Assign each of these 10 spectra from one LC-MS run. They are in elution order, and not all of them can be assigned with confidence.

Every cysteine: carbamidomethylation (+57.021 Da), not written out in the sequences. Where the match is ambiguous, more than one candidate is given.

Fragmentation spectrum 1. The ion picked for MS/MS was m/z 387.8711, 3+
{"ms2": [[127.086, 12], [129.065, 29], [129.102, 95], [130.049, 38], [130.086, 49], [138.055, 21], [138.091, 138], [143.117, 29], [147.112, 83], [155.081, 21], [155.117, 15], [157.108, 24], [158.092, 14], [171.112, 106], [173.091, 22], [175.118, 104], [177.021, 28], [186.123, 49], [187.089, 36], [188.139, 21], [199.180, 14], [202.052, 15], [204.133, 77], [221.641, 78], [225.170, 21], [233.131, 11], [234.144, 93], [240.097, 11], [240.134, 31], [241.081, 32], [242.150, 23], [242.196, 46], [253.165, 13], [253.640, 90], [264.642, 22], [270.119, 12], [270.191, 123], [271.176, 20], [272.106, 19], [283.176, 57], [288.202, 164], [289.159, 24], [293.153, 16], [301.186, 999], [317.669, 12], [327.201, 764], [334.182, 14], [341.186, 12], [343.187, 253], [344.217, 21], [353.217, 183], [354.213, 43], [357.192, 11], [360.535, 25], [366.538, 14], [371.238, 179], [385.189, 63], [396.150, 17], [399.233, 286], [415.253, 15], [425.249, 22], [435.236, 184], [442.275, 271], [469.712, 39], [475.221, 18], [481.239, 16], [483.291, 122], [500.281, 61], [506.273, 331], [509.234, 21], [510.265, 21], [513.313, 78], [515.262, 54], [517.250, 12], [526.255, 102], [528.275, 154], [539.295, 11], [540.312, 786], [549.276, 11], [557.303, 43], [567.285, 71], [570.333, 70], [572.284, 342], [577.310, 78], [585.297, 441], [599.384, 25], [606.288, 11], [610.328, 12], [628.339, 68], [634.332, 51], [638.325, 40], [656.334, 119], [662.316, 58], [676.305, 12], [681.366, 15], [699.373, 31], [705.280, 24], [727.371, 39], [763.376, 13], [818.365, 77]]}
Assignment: RIEEGAAM[Oxidation]IR
Conf.: very strong
From protein: Pyridoxal 5'-phosphate synthase subunit PdxS (pdxS, A0A060HUX4)
Order not fixed by the main ion series: R1-I2
Explained peaks: 585.297 = b(5), 506.273 = y(4), 399.233 = b(3), 442.275 = y(4)-CH4SO, 435.236 = y(3), 371.238 = a(3), 288.202 = y(2), 528.275 = b(4), 270.191 = b(2), 656.334 = b(6), 175.118 = y(1), 253.640 = y(4)^2, 577.310 = y(5), 221.641 = y(4)-CH4SO^2, 513.313 = y(5)-CH4SO, 567.285 = b(5)-H2O, 570.333 = y(6)-CH4SO, 628.339 = a(6), 500.281 = a(4), 634.332 = y(6), 242.196 = a(2), 557.303 = a(5), 638.325 = b(6)-H2O, 727.371 = b(7), 699.373 = a(7), 289.159 = y(5)^2, 157.108 = y(1)-H2O, 264.642 = b(4)^2, 510.265 = b(4)-H2O, 271.176 = y(2)-NH3, 293.153 = b(5)^2, 158.092 = y(1)-NH3, 366.538 = prec-CH4SO^3, 763.376 = y(7), 253.165 = b(2)-NH3, 127.086 = b(2)-NH3^2, 317.669 = y(6)^2

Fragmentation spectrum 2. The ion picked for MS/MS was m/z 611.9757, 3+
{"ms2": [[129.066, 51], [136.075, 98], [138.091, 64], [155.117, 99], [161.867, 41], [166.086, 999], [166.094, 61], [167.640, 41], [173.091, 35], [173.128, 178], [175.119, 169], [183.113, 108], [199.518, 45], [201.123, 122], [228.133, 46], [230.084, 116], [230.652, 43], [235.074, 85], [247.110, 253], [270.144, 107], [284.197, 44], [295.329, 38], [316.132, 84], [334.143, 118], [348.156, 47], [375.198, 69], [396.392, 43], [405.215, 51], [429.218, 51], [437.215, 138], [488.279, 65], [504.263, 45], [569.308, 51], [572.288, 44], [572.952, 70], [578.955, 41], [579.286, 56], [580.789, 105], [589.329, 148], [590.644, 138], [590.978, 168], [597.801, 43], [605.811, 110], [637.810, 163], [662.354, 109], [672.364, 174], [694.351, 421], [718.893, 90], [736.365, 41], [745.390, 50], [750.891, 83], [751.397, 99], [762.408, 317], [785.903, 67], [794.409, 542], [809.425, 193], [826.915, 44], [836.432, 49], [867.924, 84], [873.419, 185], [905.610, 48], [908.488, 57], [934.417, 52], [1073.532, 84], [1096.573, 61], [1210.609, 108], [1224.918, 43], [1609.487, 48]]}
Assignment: VM[Oxidation]SLLNSTVHM[Oxidation]TIAER
Conf.: very strong
From protein: Exosome complex component Csl4 (csl4, A0A060HSZ7)
Order not fixed by the main ion series: T8-V9, A14-E15
Explained peaks: 794.409 = y(14)^2, 694.351 = y(12)^2, 762.408 = y(14)-CH4SO^2, 247.110 = b(2), 809.425 = y(7)-CH4SO, 873.419 = y(7), 672.364 = y(6)-CH4SO, 175.119 = y(1), 590.978 = prec-CH4SO^3 isotope, 637.810 = y(11)^2, 589.329 = y(5), 590.644 = prec-CH4SO^3, 437.215 = y(7)^2, 334.143 = b(3), 605.811 = y(11)-CH4SO^2, 662.354 = y(12)-CH4SO^2, 1210.609 = y(11)-CH4SO, 183.113 = b(2)-CH4SO, 270.144 = b(3)-CH4SO, 580.789 = y(10)^2, 751.397 = y(13)^2 isotope, 718.893 = y(13)-CH4SO^2, 316.132 = b(3)-H2O, 867.924 = y(15)^2, 1073.532 = y(9), 750.891 = y(13)^2, 375.198 = y(3), 785.903 = y(14)-NH3^2, 488.279 = y(4), 1096.573 = y(10)-CH4SO, 908.488 = y(8)-CH4SO, 579.286 = y(15)^3 isotope, 405.215 = y(7)-CH4SO^2, 429.218 = b(4)-H2O, 348.156 = int(M[Oxidation]SL), 578.955 = y(15)^3, 736.365 = y(6)

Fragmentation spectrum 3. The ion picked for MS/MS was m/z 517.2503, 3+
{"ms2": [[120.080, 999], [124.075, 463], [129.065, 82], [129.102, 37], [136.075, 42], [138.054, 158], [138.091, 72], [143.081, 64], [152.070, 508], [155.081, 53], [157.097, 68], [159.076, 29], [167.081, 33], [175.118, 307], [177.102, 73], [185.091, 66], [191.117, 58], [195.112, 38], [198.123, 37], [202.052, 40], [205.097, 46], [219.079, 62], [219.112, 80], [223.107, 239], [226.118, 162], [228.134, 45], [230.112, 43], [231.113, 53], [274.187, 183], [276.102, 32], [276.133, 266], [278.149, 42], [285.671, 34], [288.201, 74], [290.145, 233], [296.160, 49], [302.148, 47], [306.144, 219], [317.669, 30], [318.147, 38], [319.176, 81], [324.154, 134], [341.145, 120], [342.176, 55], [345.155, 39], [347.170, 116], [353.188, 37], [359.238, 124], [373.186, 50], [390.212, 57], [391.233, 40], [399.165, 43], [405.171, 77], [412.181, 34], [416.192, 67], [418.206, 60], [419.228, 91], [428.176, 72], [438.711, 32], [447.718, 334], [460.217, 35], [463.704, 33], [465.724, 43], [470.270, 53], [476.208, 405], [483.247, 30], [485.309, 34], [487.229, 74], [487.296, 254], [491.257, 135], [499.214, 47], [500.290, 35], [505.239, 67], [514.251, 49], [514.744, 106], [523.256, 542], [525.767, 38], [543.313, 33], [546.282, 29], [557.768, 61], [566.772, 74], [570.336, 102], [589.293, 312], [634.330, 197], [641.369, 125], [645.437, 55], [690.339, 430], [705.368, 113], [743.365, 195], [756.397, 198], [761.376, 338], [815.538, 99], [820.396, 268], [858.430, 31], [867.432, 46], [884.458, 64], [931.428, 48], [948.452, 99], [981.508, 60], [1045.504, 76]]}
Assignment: AGFAASPQDAM[Oxidation]QALR
Conf.: very strong
From protein: Putative pre-mRNA processing ribonucleoprotein, snoRNA-binding domain (NVIE_017460, A0A060HHE1)
Order not fixed by the main ion series: A1-G2
Explained peaks: 120.080 = immonium F, 523.256 = y(9)^2, 175.118 = y(1), 820.396 = y(7), 276.133 = b(3), 487.296 = y(4), 756.397 = y(7)-CH4SO, 634.330 = y(5), 491.257 = y(9)-CH4SO^2, 641.369 = y(6)-CH4SO, 359.238 = y(3), 341.145 = int(PQD), 347.170 = b(4), 705.368 = y(6), 514.744 = y(9)-NH3^2, 570.336 = y(5)-CH4SO, 948.452 = y(8), 129.065 = b(2), 319.176 = a(4), 1045.504 = y(9), 288.201 = y(2), 487.229 = b(6)-H2O, 566.772 = y(10)^2, 428.176 = int(SPQD), 505.239 = b(6), 884.458 = y(8)-CH4SO, 557.768 = y(10)-H2O^2, 418.206 = b(5), 981.508 = y(9)-CH4SO, 390.212 = a(5), 470.270 = y(4)-NH3, 514.251 = y(9)-H2O^2, 931.428 = y(8)-NH3, 465.724 = y(8)-H2O^2, 230.112 = int(AAS), 353.188 = y(6)^2, 460.217 = int(M[Oxidation]QAL), 412.181 = int(PQDA), 285.671 = y(5)-CH4SO^2, 317.669 = y(5)^2

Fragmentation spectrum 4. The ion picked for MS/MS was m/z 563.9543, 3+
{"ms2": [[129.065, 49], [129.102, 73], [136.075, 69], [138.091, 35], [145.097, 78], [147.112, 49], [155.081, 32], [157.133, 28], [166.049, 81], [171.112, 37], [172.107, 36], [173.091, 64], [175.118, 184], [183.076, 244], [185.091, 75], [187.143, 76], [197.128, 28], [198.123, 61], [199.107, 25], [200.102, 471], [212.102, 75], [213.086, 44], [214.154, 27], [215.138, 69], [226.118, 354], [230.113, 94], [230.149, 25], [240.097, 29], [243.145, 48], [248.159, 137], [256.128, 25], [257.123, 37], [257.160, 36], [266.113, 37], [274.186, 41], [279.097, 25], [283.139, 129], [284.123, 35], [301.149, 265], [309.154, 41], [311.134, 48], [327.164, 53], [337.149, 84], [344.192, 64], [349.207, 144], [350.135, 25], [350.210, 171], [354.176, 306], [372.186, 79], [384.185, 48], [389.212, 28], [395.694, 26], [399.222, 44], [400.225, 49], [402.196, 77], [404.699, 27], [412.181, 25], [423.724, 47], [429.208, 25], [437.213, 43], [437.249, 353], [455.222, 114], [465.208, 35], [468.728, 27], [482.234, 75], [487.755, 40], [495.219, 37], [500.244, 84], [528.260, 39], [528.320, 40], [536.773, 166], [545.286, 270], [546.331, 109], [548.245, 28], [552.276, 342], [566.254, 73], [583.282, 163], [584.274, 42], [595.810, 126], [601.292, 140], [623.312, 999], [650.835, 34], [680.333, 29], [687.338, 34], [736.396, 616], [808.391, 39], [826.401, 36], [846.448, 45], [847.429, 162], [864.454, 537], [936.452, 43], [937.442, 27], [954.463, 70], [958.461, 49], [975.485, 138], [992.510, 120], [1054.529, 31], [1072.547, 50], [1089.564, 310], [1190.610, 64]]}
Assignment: AQTAQTPQQLADYVR
Conf.: very strong
From protein: Glycosyl transferase family 2 (NVIE_000880, A0A060HBW5)
Order not fixed by the main ion series: A1-Q2
Explained peaks: 623.312 = y(5), 736.396 = y(6), 864.454 = y(7), 200.102 = b(2), 226.118 = int(PQ), 437.249 = y(3), 552.276 = y(4), 1089.564 = y(9), 354.176 = b(4)-H2O, 545.286 = y(9)^2, 301.149 = b(3), 183.076 = b(2)-NH3, 175.118 = y(1), 536.773 = y(9)-NH3^2, 583.282 = b(6)-H2O, 847.429 = y(7)-NH3, 601.292 = b(6), 975.485 = y(8)-NH3, 283.139 = b(3)-H2O, 595.810 = y(10)^2, 992.510 = y(8), 455.222 = int(QTPQ), 230.113 = int(QT), 500.244 = b(5), 372.186 = b(4), 145.097 = int(TA-CO), 402.196 = int(TAQT), 482.234 = b(5)-H2O, 212.102 = int(QT-H2O), 954.463 = b(9), 136.075 = immonium Y, 344.192 = a(4), 1190.610 = y(10), 173.091 = int(TA), 198.123 = int(PQ-CO), 327.164 = int(QTP), 1072.547 = y(9)-NH3, 423.724 = y(7)-H2O^2, 846.448 = y(7)-H2O, 936.452 = b(9)-H2O, 274.186 = y(2), 309.154 = int(QTP-H2O), 487.755 = y(8)-H2O^2, 808.391 = b(8)-H2O, 257.123 = int(QQ), 171.112 = int(TP-CO), 172.107 = a(2), 826.401 = b(8), 257.160 = y(2)-NH3, 284.123 = b(3)-NH3, 650.835 = y(11)-H2O^2, 155.081 = int(TA-H2O), 680.333 = b(7)-H2O, 937.442 = b(9)-NH3, 350.135 = int(ADY), 429.208 = int(QTAQ), 199.107 = int(TP), 279.097 = int(DY)

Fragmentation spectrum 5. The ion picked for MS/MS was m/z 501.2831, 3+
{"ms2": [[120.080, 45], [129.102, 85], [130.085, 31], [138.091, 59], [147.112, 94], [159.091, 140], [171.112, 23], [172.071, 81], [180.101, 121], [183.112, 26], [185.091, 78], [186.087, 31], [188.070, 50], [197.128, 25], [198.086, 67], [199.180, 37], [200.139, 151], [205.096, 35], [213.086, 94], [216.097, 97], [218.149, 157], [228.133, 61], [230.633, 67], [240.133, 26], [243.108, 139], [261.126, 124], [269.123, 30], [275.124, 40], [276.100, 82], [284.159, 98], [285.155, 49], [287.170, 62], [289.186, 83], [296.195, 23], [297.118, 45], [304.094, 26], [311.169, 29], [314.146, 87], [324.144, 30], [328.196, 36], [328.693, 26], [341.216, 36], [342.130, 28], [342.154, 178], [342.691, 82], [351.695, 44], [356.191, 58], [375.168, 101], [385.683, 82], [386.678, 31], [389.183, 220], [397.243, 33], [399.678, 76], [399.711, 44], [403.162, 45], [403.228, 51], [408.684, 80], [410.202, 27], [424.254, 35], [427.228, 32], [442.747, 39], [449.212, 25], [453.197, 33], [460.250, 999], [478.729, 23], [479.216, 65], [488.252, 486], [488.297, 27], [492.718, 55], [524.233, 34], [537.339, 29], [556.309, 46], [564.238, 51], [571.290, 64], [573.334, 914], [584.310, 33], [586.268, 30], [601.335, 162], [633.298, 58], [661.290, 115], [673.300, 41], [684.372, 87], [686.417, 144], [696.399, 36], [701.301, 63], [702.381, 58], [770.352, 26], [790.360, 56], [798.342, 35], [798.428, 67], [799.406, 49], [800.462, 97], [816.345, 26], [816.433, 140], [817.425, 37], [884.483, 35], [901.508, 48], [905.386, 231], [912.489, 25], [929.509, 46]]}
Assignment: IM[Oxidation]QVLTNIIGNAAK
Conf.: very strong
From protein: histidine kinase (NVIE_005590, A0A060HDF3)
Order not fixed by the main ion series: I1-M2
Explained peaks: 460.250 = y(5), 573.334 = y(6), 488.252 = b(4), 389.183 = b(3), 601.335 = b(5), 218.149 = y(2), 200.139 = y(2)-H2O, 686.417 = y(7), 816.433 = b(7), 243.108 = int(GNA), 261.126 = b(2), 375.168 = int(M[Oxidation]QV), 216.097 = int(TN), 800.462 = y(8), 147.112 = y(1), 684.372 = b(6)-H2O, 314.146 = int(GNAA), 129.102 = y(1)-H2O, 289.186 = y(3), 276.100 = int(M[Oxidation]Q), 172.071 = int(GN), 198.086 = int(TN-H2O), 287.170 = y(6)^2, 228.133 = int(QV), 356.191 = int(IGNA), 702.381 = b(6), 403.228 = y(4), 285.155 = int(IGN), 799.406 = b(7)-NH3, 901.508 = y(9), 556.309 = y(6)-NH3, 929.509 = b(8), 442.747 = y(9)-NH3^2, 341.216 = int(QVL), 424.254 = b(4)-CH4SO, 884.483 = y(9)-NH3, 584.310 = b(5)-NH3, 186.087 = int(NA), 130.085 = y(1)-NH3, 537.339 = b(5)-CH4SO, 197.128 = b(2)-CH4SO, 912.489 = b(8)-NH3, 171.112 = int(IG)

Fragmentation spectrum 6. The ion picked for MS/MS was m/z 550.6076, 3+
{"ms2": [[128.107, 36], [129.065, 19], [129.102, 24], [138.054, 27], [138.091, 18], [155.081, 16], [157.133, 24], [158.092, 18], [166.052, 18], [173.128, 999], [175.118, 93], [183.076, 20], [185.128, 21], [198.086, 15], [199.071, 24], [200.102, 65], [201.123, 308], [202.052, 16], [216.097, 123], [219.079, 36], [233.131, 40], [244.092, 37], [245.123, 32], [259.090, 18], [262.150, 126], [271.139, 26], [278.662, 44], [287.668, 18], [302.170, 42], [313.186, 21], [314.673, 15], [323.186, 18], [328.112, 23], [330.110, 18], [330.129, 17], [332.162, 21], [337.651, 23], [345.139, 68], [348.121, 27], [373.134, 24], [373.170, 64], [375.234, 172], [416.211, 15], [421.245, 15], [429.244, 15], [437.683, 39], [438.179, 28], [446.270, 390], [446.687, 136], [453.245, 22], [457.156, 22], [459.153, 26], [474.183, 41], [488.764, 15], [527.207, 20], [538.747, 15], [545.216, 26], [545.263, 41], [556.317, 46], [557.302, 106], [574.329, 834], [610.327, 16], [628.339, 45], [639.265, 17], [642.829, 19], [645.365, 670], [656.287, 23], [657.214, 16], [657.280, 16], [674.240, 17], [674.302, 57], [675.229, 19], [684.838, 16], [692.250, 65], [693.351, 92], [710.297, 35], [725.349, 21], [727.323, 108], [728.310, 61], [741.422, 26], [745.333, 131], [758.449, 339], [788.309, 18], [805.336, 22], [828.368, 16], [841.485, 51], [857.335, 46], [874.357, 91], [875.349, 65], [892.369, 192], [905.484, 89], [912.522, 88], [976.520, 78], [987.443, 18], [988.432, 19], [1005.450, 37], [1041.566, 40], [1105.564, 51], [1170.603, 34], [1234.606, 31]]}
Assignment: TVTNEEAM[Oxidation]IAQALSR
Conf.: very strong
From protein: Uncharacterized protein (NVIE_002240, A0A060HCG6)
Order not fixed by the main ion series: T1-V2
Explained peaks: 173.128 = a(2), 574.329 = y(5), 645.365 = y(6), 446.270 = y(4), 758.449 = y(7), 201.123 = b(2), 892.369 = b(8), 375.234 = y(3), 745.333 = b(7), 262.150 = y(2), 216.097 = int(TN), 727.323 = b(7)-H2O, 557.302 = y(5)-NH3, 175.118 = y(1), 693.351 = y(13)-CH4SO^2, 874.357 = b(8)-H2O, 905.484 = y(8), 912.522 = y(9)-CH4SO, 976.520 = y(9), 345.139 = int(TNE), 200.102 = int(AQ), 875.349 = b(8)-NH3, 728.310 = b(7)-NH3, 674.302 = b(6), 1105.564 = y(10), 841.485 = y(8)-CH4SO, 556.317 = y(5)-H2O, 628.339 = y(6)-NH3, 278.662 = y(5)-H2O^2, 302.170 = b(3), 474.183 = int(TNEE), 1041.566 = y(10)-CH4SO, 244.092 = int(NE), 1005.450 = b(9), 219.079 = int(AM[Oxidation]), 1170.603 = y(11)-CH4SO, 245.123 = y(2)-NH3, 1234.606 = y(11), 348.121 = int(EAM[Oxidation]), 741.422 = y(7)-NH3, 271.139 = int(AQA), 373.134 = int(NEE), 157.133 = int(IA-CO), 656.287 = b(6)-H2O, 453.245 = y(8)^2, 313.186 = int(IAQ), 725.349 = y(13)^2, 332.162 = int(AM[Oxidation]I), 185.128 = int(IA), 988.432 = b(9)-NH3, 259.090 = int(EE), 987.443 = b(9)-H2O, 158.092 = y(1)-NH3, 323.186 = y(6)^2, 330.110 = int(EAM[Oxidation]-H2O), 287.668 = y(5)^2, 330.129 = int(EEA), 828.368 = b(8)-CH4SO, 488.764 = y(9)^2, 429.244 = y(4)-NH3, 416.211 = b(4), 421.245 = y(8)-CH4SO^2, 314.673 = y(6)-NH3^2, 198.086 = int(TN-H2O)

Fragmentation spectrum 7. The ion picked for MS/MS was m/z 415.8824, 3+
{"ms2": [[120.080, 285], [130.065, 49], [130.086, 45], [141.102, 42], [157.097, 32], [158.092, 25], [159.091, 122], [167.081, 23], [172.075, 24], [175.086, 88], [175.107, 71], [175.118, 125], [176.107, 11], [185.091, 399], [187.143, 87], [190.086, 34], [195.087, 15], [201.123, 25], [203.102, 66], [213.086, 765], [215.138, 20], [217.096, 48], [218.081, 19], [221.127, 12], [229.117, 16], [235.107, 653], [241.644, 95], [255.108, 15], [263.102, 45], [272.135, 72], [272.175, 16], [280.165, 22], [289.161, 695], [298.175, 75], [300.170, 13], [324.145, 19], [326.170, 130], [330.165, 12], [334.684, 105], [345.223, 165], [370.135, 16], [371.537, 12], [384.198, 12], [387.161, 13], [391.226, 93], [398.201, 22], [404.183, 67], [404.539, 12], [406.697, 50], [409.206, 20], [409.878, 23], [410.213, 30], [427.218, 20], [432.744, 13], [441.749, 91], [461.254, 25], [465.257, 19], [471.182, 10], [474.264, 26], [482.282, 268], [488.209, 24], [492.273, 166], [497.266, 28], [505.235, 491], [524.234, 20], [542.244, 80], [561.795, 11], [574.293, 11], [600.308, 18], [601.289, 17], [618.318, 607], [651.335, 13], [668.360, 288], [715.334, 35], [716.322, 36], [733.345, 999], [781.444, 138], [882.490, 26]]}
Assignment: DFTTLWHGLR
Conf.: very strong
From protein: Putative glycosyltransferase family 2 (NVIE_011320, A0A060HIL1)
Order not fixed by the main ion series: D1-F2, G8-L9
Explained peaks: 235.107 = a(2), 668.360 = y(5), 120.080 = immonium F, 482.282 = y(4), 492.273 = y(8)^2, 345.223 = y(3), 781.444 = y(6), 326.170 = y(5)-NH3^2, 175.118 = y(1), 159.091 = immonium W, 334.684 = y(5)^2, 241.644 = y(4)^2, 391.226 = y(6)^2, 441.749 = y(7)^2, 263.102 = b(2), 410.213 = prec-H2O^3 isotope, 882.490 = y(7), 158.092 = y(1)-NH3, 409.878 = prec-H2O^3, 465.257 = y(4)-NH3, 651.335 = y(5)-NH3, 432.744 = y(7)-H2O^2

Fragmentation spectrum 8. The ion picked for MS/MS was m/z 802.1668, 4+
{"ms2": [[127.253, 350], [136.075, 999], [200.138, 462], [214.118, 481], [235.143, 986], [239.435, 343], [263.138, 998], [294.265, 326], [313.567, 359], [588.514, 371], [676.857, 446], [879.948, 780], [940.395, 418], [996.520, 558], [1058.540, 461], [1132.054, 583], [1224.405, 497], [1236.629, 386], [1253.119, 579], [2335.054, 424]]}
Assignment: VYLVNILEFDQINNFHLHGNLFNLYR
Conf.: weak
Explained peaks: 136.075 = immonium Y, 263.138 = b(2), 235.143 = a(2), 879.948 = y(14)^2, 996.520 = y(8)

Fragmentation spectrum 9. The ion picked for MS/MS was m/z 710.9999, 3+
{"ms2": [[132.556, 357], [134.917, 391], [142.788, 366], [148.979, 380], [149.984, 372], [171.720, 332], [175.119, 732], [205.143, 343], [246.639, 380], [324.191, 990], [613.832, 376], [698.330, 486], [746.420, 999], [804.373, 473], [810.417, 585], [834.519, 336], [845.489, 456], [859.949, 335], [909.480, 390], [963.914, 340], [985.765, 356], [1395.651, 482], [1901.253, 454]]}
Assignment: [Gln->pyro-Glu]-QVLSNPDPNNCVFM[Oxidation]LIDR
Conf.: weak
Explained peaks: 746.420 = y(6)-CH4SO, 324.191 = b(3), 175.119 = y(1), 810.417 = y(6), 845.489 = y(7)-CH4SO, 909.480 = y(7)

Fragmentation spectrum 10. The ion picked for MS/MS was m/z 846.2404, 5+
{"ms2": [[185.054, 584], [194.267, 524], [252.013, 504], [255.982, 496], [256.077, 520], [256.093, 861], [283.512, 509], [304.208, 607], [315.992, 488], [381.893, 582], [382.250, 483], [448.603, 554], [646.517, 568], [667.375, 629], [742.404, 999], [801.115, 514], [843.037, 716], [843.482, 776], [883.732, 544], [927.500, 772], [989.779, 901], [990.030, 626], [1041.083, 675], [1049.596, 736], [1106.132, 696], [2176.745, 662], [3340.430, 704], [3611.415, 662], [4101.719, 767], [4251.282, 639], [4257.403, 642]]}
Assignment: DSAFTPAHWWLYSHFVALPVGWGMVAIYDRRVPILR
Conf.: weak
Explained peaks: 256.093 = b(3)-H2O, 843.482 = y(22)^3, 1049.596 = y(18)^2, 1106.132 = y(19)^2, 1041.083 = y(18)-NH3^2, 185.054 = b(2)-H2O

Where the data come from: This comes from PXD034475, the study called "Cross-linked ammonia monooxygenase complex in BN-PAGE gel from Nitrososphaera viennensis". Sampled organism(s): Nitrososphaera viennensis EN76. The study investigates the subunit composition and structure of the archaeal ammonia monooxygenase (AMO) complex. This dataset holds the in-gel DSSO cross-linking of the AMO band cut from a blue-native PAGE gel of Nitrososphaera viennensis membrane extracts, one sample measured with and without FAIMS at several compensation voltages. Cleavage enzyme: trypsin. The fragmentation method was HCD, and the measurements were made on Q Exactive HF.